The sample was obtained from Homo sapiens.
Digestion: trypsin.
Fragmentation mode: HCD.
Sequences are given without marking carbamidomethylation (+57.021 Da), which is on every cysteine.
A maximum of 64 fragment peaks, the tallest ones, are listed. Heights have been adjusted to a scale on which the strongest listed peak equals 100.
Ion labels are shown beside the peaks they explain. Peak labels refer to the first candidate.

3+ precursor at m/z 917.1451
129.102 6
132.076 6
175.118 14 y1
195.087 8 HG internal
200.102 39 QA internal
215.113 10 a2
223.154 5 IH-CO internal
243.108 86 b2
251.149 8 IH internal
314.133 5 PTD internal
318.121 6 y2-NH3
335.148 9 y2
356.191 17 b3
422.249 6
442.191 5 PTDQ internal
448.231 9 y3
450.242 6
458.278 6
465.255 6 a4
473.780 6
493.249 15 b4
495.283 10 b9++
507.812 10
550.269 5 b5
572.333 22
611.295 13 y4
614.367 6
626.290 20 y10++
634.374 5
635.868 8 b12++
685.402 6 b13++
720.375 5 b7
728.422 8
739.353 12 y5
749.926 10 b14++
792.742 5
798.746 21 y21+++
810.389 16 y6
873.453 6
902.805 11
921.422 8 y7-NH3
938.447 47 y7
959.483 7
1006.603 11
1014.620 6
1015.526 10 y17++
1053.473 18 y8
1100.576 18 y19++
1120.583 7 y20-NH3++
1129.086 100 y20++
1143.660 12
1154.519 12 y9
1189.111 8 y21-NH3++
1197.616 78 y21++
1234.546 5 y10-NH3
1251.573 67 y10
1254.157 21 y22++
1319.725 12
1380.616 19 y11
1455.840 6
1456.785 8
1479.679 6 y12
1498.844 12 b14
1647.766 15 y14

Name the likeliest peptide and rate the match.
[Carbamyl]-AQIHGGILRLPAVEPTDQAQYLCR
Match probability: 99%